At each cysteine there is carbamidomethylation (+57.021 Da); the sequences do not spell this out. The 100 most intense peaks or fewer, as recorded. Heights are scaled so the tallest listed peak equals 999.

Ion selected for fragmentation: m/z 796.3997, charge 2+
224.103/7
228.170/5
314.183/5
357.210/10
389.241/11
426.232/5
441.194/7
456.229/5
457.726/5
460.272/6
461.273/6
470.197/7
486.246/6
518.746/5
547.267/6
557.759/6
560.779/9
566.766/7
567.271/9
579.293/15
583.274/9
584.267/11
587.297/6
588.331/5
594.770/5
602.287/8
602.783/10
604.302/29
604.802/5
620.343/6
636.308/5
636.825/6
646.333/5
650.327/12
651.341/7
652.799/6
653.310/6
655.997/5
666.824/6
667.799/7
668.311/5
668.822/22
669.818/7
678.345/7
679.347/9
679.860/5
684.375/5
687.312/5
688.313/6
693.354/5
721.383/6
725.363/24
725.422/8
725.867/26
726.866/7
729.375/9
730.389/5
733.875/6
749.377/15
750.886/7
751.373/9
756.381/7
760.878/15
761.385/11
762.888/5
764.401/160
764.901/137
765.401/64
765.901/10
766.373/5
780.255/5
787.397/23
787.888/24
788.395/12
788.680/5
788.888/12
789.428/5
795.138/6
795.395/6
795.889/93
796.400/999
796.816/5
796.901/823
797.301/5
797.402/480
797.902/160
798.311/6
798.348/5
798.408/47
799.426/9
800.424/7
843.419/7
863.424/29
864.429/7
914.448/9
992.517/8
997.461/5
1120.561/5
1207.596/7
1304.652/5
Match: AAIESEKNAAM[Oxidation]AELK
Probability: 99%
Mods: oxidation on M11 | Formula: C66H114N18O25S | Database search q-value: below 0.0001 | Observed mass: 1590.785 Da | Order not shown by the fragments: E6-K7, A10-M11, E13-K15
Marked peaks:
ion	m/z
prec(2+)	796.400
prec(2+) iso1	796.901
prec(2+) iso2	797.402
prec-CH4SO(2+)	764.401
prec(2+) iso3	797.902
prec-CH4SO(2+) iso1	764.901
prec-CH4SO(2+) iso2	765.401
y11(2+)	604.302
y8	863.424
y13(2+) iso1	725.867
prec-NH3(2+)	787.888
y13(2+)	725.363
prec-H2O(2+)	787.397
y12(2+)	668.822
y7	749.377
y14(2+)	760.878
prec-NH3(2+) iso1	788.395
y14(2+) iso1	761.385
y3	389.241
prec-CH4SO(2+) iso3	765.901
y10(2+)	560.779
b9	914.448
b7	729.375
y8-CH4SO	799.426
b6-H2O	583.274
b11(2+) iso1	567.271
b12(2+)	602.287
b11(2+)	566.766
y6	678.345
y11	1207.596
b8	843.419
y8 iso1	864.429
y8-CH4SO iso1	800.424
y12-CH4SO(2+)	636.825
y4	460.272
b11-H2O(2+)	557.759
KNA internal	314.183
y11(2+) iso1	604.802
y10	1120.561
a3	228.170
b9(2+)	457.726

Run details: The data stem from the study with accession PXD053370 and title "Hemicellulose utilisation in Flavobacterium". Organism: Flavobacterium sp. F52. The sample: material: whole cells; medium: minimal A medium with glucose. Proteins were cut into peptides with trypsin. Acquired on Orbitrap Fusion.